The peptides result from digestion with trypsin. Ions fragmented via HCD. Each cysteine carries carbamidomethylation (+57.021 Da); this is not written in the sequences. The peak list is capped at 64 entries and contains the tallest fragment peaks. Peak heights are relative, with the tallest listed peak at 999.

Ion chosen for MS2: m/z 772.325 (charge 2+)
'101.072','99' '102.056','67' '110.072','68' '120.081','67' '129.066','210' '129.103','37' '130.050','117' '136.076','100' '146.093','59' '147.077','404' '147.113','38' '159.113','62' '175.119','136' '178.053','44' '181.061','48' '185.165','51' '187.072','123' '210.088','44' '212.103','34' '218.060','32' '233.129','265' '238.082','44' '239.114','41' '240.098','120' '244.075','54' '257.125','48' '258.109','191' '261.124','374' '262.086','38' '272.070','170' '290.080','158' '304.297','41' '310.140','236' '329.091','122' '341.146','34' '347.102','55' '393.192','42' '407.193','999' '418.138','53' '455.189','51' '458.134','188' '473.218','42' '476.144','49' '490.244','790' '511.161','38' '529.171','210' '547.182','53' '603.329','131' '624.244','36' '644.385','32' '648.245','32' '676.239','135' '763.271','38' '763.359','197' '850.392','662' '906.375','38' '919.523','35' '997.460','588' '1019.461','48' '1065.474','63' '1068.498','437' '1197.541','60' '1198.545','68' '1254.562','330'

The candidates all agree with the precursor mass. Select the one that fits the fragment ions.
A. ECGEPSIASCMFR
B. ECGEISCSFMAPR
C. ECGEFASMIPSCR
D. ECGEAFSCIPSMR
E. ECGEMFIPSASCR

Best fit: D
Matched ions (b and y): 7 for A, 7 for B, 9 for C, 14 for D and 7 for E.

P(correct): 99%
Peaks accounted for:
| m/z | ion |
|---|---|
| 102.06 | a1 |
| 120.08 | imm(F) |
| 175.12 | y1 |
| 187.07 | int GE |
| 218.06 | int CG |
| 240.10 | int GEA-18 |
| 258.11 | int GEA |
| 262.09 | a2 |
| 272.07 | b2-18 |
| 290.08 | b2 |
| 329.09 | b3-18 |
| 347.10 | b3 |
| 393.19 | y3 |
| 418.14 | int CGEA |
| 458.13 | b4-18 |
| 473.22 | y4-17 |
| 476.14 | b4 |
| 490.24 | y4 |
| 529.17 | b5-18 |
| 547.18 | b5 |
| 603.33 | y5 |
| 676.24 | b6-18 |
| 763.27 | b7-18 |
| 763.36 | y6 |
| 850.39 | y7 |
| 997.46 | y8 |
| 1068.50 | y9 |
| 1197.54 | y10 |
| 1198.55 | y10 iso1 |
| 1254.56 | y11 |